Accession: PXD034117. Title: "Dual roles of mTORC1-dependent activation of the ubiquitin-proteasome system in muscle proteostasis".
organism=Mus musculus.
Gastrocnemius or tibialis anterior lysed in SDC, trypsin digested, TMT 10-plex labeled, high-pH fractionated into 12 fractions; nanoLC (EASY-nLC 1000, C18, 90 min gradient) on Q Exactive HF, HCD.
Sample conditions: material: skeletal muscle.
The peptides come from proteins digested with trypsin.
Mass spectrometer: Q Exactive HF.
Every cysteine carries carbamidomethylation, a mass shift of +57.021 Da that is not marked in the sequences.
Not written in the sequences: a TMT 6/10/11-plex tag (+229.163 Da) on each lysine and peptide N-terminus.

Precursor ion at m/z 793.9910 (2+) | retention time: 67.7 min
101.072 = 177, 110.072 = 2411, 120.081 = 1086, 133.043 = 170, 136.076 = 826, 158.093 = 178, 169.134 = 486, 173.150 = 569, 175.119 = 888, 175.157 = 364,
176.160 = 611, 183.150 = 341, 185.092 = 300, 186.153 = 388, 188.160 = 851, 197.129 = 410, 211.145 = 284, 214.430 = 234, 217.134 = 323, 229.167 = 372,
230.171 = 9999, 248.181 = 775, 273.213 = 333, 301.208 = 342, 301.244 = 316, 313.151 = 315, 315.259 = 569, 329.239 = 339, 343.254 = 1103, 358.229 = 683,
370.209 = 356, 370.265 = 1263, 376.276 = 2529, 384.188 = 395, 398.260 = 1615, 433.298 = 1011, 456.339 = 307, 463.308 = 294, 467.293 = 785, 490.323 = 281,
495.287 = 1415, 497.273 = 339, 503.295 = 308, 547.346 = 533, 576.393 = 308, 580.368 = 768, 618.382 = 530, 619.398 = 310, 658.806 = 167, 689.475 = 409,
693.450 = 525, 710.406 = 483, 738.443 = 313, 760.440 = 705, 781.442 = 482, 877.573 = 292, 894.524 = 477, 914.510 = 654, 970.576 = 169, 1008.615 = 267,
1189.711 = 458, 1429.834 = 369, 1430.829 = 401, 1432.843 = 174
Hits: {"PAPSQALLFGK": "99%"}
Modifications: only the fixed ones
Formula: C69[13C]8H125N15[15N]2O18
Share of listed intensity explained: 49%
Cleavages seen: 7 of 10
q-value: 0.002
Neutral mass: 1585.967 Da
Assigned peaks:
- 101.072: immonium Q
- 120.081: immonium F
- 230.171: whole tag
- 313.151: int(PSQ)
- 370.265: a2
- 376.276: y1
- 384.188: int(APSQ)
- 398.260: b2
- 433.298: y2
- 497.273: int(PSQAL)
- 580.368: y3
- 693.450: y4
- 710.406: b5
- 781.442: b6
- 877.573: y6
- 894.524: b7
- 1189.711: y9